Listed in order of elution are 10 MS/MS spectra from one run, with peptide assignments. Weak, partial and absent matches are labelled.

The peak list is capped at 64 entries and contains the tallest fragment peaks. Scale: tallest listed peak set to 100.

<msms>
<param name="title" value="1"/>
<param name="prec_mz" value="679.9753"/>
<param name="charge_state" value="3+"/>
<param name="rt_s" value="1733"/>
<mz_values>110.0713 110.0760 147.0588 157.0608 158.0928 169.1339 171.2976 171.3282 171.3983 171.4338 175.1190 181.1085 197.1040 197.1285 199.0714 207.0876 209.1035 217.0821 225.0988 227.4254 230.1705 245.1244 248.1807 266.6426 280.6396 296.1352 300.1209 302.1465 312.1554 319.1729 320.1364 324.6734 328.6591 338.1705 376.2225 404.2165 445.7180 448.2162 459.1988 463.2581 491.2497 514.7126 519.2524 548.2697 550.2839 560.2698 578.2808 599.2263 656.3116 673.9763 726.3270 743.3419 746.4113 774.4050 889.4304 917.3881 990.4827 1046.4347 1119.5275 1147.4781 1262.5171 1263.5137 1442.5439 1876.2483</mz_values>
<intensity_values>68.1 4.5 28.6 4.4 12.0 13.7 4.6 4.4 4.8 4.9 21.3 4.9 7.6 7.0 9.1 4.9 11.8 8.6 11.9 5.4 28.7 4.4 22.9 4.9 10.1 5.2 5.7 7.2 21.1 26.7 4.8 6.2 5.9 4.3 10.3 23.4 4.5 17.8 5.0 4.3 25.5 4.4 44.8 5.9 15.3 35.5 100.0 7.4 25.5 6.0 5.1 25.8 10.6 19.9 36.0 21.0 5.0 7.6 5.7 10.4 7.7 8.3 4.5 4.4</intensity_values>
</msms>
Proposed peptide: [+229.1629]-C[+71.0371]SSPVDTEC[+71.0371]SHAEGSR isolated at M+2
Probability correct: 90%
Source protein: Serine/threonine-protein phosphatase 6 regulatory subunit 2 (PPP6R2, O75170)
Protein positions: 769-784
Organism: Homo sapiens
Observed mass: 2036.904 Da (M+2 peak)
Explained peaks:
mz,ion
578.28,b3
110.07,H immonium
519.25,y5
889.43,b6
560.27,b3-18
230.17,tag ion
319.17,y3
743.34,y7
656.31,y6
491.25,b2
404.22,b1
175.12,y1
312.16,int PVD
917.39,y8
774.41,b5
448.22,y4
550.28,a3
169.13,int PV-28
158.09,y1-17
225.10,int SH
209.10,int HA
746.41,a5
1147.48,y10
376.22,a1
199.07,int DT-18
217.08,int DT
1263.51,y11 iso1
1262.52,y11
1046.43,y9
197.10,int SH-28
302.15,y3-17
197.13,int PV
328.66,y6^2
1119.53,b8
296.14,int SHA
990.48,b7
459.20,y8^2
181.11,int HA-28
207.09,int SH-18
514.71,y9-18^2
245.12,y2-17
463.26,a2

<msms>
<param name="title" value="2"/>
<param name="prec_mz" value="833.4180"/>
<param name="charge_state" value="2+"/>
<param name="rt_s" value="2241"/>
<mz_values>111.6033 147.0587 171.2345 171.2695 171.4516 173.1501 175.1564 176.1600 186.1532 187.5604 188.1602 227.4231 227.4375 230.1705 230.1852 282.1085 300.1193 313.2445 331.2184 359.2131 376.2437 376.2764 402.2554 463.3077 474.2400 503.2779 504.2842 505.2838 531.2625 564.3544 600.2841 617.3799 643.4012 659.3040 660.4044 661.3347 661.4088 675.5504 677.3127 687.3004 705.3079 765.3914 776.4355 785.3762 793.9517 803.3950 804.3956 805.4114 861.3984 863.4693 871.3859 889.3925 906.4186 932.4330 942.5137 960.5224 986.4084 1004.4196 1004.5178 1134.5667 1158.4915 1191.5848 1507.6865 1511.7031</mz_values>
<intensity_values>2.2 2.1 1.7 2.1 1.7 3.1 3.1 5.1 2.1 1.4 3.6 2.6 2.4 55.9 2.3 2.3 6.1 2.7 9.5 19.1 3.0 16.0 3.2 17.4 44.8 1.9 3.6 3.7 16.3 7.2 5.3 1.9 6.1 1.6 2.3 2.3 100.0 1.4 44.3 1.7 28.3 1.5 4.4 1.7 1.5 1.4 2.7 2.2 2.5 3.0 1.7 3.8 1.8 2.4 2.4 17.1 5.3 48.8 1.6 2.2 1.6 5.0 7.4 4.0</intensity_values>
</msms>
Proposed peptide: [+229.1629]-EDGC[+71.0371]PSDPTSK[+229.1629] isolated at M+1
Probability correct: 90%
Source protein: Zinc finger protein 131 (ZNF131, P52739)
Protein positions: 232-242
Organism: Homo sapiens
Observed mass: 1664.821 Da (M+1 peak)
Explained peaks:
mz,ion
661.41,y4
230.17,tag ion
1004.42,b7
474.24,b2
677.31,a4
705.31,b4
359.21,b1
463.31,y2
960.52,y7
531.26,b3
376.28,y1
331.22,a1
564.35,y3
643.40,y4-18
300.12,int PSD
986.41,b7-18
1191.58,y9
776.44,y5
889.39,b6
863.47,y6
861.40,a6
942.51,y7-18
282.11,int PSD-18
1134.57,y8
871.39,b6-18
687.30,b4-18

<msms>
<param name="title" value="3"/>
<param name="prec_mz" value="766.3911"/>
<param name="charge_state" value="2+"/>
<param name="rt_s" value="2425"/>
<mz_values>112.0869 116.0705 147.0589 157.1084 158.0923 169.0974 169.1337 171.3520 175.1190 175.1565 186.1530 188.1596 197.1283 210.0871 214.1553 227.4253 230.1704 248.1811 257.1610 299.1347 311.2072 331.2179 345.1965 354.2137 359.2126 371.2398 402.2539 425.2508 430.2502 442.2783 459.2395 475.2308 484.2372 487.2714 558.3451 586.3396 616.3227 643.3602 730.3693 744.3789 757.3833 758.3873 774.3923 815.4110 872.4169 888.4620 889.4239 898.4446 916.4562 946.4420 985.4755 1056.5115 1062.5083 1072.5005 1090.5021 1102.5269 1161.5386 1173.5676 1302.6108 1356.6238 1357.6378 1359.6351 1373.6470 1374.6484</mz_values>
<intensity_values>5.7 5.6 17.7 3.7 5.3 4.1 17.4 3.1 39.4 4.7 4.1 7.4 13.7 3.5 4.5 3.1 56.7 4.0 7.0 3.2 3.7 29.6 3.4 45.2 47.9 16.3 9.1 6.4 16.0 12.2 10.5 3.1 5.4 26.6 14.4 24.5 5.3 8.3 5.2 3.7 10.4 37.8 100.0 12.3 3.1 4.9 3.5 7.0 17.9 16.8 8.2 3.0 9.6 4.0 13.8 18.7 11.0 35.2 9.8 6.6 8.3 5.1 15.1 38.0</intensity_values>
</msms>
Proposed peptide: [+229.1629]-EAGVGN[+0.9840]GTC[+71.0371]APVR
Probability correct: 90%
Source protein: m7GpppX diphosphatase (DCPS, Q96C86)
Protein positions: 29-41
Organism: Homo sapiens
Observed mass: 1530.768 Da
Explained peaks:
mz,ion
774.39,y7
230.17,tag ion
359.21,b1
354.21,y3-17
175.12,y1
758.39,b6
1173.57,y12
331.22,a1
487.27,b3
586.34,b4
1102.53,y11
916.46,b8
169.13,int PV-28
946.44,y9
371.24,y3
430.25,b2
558.35,a4
1090.50,b9
197.13,int PV
815.41,b7
442.28,y4
1161.54,b10
757.38,precursor-18^2
1062.51,a9
402.25,a2
643.36,b5
257.16,y2-17
898.44,b8-18
425.25,y4-17
112.09,R-17 immonium
616.32,y5
158.09,y1-17
888.46,a8
169.10,int AP
1072.50,b9-18
157.11,y1-18
889.42,y8

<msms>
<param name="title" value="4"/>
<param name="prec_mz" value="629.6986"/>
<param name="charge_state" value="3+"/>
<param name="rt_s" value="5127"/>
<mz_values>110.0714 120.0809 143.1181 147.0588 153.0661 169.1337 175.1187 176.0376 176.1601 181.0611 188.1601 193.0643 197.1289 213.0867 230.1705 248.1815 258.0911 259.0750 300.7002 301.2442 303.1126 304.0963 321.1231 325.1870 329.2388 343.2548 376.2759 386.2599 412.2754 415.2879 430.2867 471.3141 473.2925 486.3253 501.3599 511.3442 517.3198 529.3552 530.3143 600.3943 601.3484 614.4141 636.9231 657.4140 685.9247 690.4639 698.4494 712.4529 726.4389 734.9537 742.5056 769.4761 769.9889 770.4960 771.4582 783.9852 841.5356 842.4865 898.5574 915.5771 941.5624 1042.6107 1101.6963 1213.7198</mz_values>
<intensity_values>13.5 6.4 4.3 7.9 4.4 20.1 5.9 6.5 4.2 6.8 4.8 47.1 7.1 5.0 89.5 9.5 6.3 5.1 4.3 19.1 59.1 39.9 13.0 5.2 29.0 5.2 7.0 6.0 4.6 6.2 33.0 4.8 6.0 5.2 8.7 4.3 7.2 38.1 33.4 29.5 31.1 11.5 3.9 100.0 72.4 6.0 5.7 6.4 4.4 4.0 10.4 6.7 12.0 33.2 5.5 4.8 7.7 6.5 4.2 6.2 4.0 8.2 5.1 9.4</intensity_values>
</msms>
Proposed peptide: [+229.1629]-VTVAGLAGK[+229.1629]DPVQC[+71.0371]
Probability correct: 90%
Source protein: Parkinson disease protein 7 (PARK7, Q99497)
Protein positions: 33-46
Organism: Homo sapiens
Observed mass: 1886.074 Da
Explained peaks:
mz,ion
657.41,b5
230.17,tag ion
685.92,b10^2
303.11,y2-18
193.06,y1
304.10,y2-17
529.36,b3
530.31,int GK[+229.1629]D
770.50,b6
430.29,b2
601.35,int AGK[+229.1629]D
600.39,b4
329.24,b1
169.13,int PV-28
301.24,a1
321.12,y2
742.51,a6
501.36,a3
841.54,b7
197.13,int PV
415.29,int GK[+229.1629]
473.29,int K[+229.1629]D
325.19,int PVQ
486.33,int AGK[+229.1629]
213.09,int DP
783.99,b12^2
412.28,b2-18
511.34,b3-18
898.56,b8

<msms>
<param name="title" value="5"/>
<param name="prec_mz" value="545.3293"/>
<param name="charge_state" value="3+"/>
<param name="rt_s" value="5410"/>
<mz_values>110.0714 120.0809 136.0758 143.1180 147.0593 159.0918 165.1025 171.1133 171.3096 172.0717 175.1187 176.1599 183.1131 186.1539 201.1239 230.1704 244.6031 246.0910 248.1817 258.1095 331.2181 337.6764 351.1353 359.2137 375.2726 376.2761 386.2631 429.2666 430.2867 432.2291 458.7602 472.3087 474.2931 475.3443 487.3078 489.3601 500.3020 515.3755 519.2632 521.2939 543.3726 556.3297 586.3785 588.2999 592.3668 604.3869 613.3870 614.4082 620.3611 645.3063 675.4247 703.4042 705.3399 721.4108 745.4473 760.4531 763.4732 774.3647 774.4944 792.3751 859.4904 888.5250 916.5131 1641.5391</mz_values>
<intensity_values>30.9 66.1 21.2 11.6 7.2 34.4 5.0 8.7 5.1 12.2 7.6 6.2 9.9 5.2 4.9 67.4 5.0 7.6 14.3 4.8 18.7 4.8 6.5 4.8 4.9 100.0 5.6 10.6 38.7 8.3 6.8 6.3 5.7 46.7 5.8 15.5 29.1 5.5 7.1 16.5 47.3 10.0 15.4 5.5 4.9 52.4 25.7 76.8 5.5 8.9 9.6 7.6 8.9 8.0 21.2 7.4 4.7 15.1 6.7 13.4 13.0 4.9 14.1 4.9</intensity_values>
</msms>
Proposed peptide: [+229.1629]-TVIAMNGIEVK[+229.1629] isolated at M+1
Probability correct: 99%
Calculated mass: 1631.9686 Da
Explained intensity: 52%
Source protein: Breakpoint cluster region protein (BCR, P11274)
Protein positions: 1018-1028
Organism: Homo sapiens
Observed mass: 1632.966 Da (M+1 peak)
Explained peaks:
mz,ion
376.28,y1
614.41,b4
230.17,tag ion
604.39,y3
543.37,b3
475.34,y2
430.29,b2
745.45,b5
331.22,b1
586.38,y3-18
916.51,b7
859.49,b6
172.07,int NG
143.12,int GI-28
171.11,int GI
246.09,int MN
774.49,y5
515.38,a3

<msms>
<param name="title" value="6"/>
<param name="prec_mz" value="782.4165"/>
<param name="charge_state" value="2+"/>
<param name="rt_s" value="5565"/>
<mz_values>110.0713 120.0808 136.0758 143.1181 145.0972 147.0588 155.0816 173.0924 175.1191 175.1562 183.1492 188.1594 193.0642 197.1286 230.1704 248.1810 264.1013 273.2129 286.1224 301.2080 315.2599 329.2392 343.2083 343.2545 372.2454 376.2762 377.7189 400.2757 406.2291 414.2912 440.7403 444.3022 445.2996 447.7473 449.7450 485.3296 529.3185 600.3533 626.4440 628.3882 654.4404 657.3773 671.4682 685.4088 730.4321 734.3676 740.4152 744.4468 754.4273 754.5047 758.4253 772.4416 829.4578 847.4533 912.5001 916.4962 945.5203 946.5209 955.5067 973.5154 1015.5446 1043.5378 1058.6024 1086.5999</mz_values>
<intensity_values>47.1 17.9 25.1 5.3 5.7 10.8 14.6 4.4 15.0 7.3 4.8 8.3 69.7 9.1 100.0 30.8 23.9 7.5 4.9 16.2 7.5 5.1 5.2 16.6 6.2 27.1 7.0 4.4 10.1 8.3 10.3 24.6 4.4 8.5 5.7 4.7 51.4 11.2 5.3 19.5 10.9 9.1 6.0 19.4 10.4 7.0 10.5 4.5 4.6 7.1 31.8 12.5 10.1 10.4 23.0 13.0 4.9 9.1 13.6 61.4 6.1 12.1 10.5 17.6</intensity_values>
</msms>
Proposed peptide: [+229.1629]-ALDVGSGSGILTAC[+71.0371]
Probability correct: 90%
Source protein: Protein-L-isoaspartate(D-aspartate) O-methyltransferase (PCMT1, P22061)
Protein positions: 82-95
Organism: Homo sapiens
Observed mass: 1562.818 Da
Explained peaks:
mz,ion
230.17,tag ion
193.06,y1
973.52,b9
529.32,b3
264.10,y2
628.39,b4
685.41,b5
1086.60,b10
301.21,b1
955.51,b9-18
916.50,b8
772.44,b6
1058.60,a10
829.46,b7
414.29,b2
273.21,a1
945.52,a9
754.43,b6-18
744.45,a6

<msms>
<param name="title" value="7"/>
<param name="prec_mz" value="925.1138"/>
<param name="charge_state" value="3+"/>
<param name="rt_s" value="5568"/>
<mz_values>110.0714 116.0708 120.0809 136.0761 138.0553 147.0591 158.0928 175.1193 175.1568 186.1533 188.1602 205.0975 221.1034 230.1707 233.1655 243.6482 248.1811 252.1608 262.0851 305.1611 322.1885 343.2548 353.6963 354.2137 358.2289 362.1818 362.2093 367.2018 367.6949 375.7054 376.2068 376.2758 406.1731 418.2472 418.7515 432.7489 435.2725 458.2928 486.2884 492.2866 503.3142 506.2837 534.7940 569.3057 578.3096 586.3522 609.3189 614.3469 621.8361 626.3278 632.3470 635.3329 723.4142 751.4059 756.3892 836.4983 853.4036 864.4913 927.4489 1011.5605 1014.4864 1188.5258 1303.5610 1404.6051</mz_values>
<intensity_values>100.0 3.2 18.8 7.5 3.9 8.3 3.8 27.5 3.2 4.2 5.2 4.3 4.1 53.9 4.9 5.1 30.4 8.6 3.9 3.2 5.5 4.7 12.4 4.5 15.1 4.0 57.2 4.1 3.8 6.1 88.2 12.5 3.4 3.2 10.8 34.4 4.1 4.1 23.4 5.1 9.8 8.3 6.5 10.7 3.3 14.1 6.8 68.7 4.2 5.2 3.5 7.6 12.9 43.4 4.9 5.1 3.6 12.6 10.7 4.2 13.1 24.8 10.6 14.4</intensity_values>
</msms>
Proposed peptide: [+229.1629]-QQQHLFGSNVTDC[+71.0371]SGNFC[+71.0371]LFR isolated at M+1
Probability correct: 90%
Source protein: Serotransferrin (TF, P02787)
Protein positions: 622-642
Organism: Homo sapiens
Observed mass: 2772.320 Da (M+1 peak)
Explained peaks:
mz,ion
110.07,H immonium
376.21,b4^2
614.35,b3
230.17,tag ion
751.41,b4
432.75,b5^2
175.12,y1
1188.53,y9
486.29,b2
120.08,F immonium
358.23,b1
1404.61,y11
586.35,a3
1014.49,y8
723.41,a4
864.49,b5
927.45,y7
569.31,b8-18^2
1303.56,y10
506.28,b6^2
635.33,b9^2
609.32,y4
534.79,b7^2
322.19,y2
626.33,b9-18^2
836.50,a5
756.39,y5
205.10,int FG
1011.56,b6
435.27,y3
458.29,a2
367.20,b4-18^2
262.09,int C[+71.0371]S
158.09,y1-17
367.69,b4-17^2
853.40,y6-17
406.17,int FGSN
578.31,b8^2
305.16,y4^2
418.25,y3-17

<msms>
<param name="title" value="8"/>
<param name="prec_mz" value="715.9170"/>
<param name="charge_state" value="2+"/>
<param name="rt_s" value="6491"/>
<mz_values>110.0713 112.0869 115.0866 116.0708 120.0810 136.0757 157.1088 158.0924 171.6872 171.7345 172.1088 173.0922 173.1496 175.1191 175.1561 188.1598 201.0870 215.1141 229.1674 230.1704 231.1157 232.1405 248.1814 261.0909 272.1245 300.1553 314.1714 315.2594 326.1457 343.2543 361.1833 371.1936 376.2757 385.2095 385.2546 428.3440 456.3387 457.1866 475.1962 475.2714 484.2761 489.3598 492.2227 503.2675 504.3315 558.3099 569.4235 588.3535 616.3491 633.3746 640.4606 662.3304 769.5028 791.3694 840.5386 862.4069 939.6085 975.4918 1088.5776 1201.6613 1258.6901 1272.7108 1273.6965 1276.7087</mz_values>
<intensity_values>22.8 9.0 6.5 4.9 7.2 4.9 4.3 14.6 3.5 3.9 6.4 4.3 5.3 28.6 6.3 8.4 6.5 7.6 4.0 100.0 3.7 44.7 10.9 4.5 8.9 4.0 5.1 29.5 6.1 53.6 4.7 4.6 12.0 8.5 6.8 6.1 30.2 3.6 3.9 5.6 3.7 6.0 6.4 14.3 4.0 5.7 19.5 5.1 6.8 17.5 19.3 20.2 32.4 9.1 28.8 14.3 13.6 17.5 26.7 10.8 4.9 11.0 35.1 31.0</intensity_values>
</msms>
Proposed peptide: [+229.1629]-LILAEAVMEGR
Probability correct: 99%
Calculated mass: 1429.8166 Da
Precursor error: +2.0 ppm
Explained intensity: 68%
Source protein: CDK5 regulatory subunit-associated protein 2 (CDK5RAP2, Q96SN8)
Protein positions: 989-999
Organism: Homo sapiens
Observed mass: 1429.819 Da
Explained peaks:
mz,ion
230.17,tag ion
343.25,b1
232.14,y2
769.50,b5
456.34,b2
315.26,a1
840.54,b6
175.12,y1
1088.58,y10
662.33,y6
569.42,b3
640.46,b4
975.49,y9
158.09,y1-17
862.41,y8
939.61,b7
791.37,y7
112.09,R-17 immonium
272.12,int AEA
385.21,int LAEA
215.11,y2-17
201.09,int AE
492.22,y4
428.34,a2
314.17,int LAE
361.18,y3
371.19,int AEAV
261.09,int ME
157.11,y1-18
173.09,int AE-28
300.16,int EAV
475.20,y4-17
231.12,int VM

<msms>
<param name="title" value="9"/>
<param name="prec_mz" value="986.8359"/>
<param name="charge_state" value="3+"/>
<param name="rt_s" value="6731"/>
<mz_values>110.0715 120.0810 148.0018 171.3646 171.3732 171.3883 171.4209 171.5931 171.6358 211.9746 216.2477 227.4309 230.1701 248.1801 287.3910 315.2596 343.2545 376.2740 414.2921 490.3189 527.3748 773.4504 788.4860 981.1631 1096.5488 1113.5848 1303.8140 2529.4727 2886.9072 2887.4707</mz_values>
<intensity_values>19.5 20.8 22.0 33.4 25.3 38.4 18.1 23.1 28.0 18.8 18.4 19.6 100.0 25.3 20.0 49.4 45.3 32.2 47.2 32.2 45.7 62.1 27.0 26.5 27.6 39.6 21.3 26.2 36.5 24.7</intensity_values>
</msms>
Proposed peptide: [+229.1629]-LALFNPDVC[+71.0371]WDRN[+0.9840]NPEPWNK[+229.1629]
Probability correct: 70%
Also possible: [+229.1629]-LALFNPDVC[+71.0371]WDRNN[+0.9840]PEPWNK[+229.1629] (confidence 10%)
Observed mass: 2957.486 Da
Explained peaks, taking the likeliest candidate:
mz,ion
230.17,tag ion
773.45,y4
315.26,a1
414.29,b2
527.37,b3
343.25,b1
1113.58,y7
376.27,y1
490.32,y2
788.49,b5
981.16,precursor-17^3
120.08,F immonium

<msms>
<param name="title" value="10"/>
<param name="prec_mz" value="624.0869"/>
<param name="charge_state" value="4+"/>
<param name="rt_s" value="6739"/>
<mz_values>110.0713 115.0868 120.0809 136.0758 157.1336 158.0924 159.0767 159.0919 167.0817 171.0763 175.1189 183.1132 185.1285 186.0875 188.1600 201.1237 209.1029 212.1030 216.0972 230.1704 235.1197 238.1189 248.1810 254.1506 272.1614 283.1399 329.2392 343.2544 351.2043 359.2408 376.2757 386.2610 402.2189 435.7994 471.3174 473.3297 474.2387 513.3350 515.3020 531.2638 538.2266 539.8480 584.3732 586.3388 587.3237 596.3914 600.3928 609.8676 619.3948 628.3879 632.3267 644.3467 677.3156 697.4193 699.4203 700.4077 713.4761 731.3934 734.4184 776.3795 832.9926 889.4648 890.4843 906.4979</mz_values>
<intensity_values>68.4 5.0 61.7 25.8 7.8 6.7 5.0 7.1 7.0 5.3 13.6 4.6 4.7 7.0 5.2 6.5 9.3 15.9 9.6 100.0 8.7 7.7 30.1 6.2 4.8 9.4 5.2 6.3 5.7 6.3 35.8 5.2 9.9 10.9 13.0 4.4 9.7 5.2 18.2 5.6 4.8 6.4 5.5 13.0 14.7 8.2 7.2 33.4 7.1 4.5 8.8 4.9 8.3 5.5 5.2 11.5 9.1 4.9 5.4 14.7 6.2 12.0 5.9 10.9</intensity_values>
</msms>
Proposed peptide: [+229.1629]-EDLILPHYHTFYDFIIAR isolated at M+1
Probability correct: 80%
Observed mass: 2492.318 Da (M+1 peak)
Explained peaks:
mz,ion
230.17,tag ion
110.07,H immonium
120.08,F immonium
136.08,Y immonium
515.30,b7-18^2
587.32,b3
175.12,y1
700.41,b4
474.24,b2
619.39,y5
158.09,y1-17
359.24,y3
734.42,y6

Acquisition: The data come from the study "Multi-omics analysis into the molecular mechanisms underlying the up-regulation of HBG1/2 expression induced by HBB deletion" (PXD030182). The sample was sourced from Homo sapiens. Recorded for this sample: strain: HUDEP2; material: cells; mixed conditions: wild type and HBB knockout. The proteins had been digested by trypsin. Acquisition details: instrument LTQ Orbitrap, fragmentation HCD.